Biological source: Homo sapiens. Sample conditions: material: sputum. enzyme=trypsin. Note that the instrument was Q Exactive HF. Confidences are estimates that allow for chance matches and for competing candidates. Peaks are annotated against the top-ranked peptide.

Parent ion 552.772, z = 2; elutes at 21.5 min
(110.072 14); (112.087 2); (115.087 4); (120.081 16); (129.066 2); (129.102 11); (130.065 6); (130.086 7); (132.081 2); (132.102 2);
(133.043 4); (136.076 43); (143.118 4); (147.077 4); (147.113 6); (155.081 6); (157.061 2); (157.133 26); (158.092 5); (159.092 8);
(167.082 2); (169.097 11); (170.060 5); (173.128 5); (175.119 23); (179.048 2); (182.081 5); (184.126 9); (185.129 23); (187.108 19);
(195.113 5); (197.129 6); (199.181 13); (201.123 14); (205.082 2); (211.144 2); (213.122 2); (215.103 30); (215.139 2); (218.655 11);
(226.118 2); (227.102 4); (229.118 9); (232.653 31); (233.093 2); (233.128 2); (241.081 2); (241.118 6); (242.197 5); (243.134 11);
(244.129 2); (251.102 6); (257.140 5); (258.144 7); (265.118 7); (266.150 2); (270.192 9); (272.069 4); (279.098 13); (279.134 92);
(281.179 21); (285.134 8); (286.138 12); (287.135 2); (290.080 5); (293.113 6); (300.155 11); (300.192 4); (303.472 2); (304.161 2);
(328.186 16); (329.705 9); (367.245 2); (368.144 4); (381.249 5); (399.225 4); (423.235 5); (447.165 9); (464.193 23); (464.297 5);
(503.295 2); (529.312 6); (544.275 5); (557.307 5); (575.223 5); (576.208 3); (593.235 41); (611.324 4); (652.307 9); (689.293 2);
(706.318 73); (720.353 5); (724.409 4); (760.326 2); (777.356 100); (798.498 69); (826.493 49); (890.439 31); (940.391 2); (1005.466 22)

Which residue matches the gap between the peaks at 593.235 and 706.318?
Gap 113.083: leucine or isoleucine (L/I), residue mass 113.084.

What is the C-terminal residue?
Arginine, symbol R.

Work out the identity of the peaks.
- y1, 175.119
- y2, 304.161
- y3, 464.193
- y4, 593.235
- y5, 706.318
- y6, 777.356
- y7, 890.439
- y8, 1005.466
- b2, 215.103
- b3, 328.186
- b4, 399.225
- y1-NH3, 158.092
- y2-NH3, 287.135
- y3-NH3, 447.165
- y4-H2O, 575.223
- y4-NH3, 576.208
- y5-NH3, 689.293
- y6-NH3, 760.326
- a2, 187.108
- a3, 300.192
- internal-DIA, 300.155
- immonium R-NH3, 112.087
- immonium C(cam), 133.043

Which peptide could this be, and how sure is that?
VDIALEC(cam)ER (very high)

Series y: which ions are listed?
y1, y2, y3, y4, y5, y6, y7 and y8.

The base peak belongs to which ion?
The annotation at m/z 777.356 is y6, which stands for the last 6 residues (ALECER), charge 1+.

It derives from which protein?
Pancreatic alpha-amylase (AMY2A, P04746), residues 37 to 45; the same sequence is also encoded elsewhere (other genes: 2).

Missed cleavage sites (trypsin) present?
Missed sites: 0.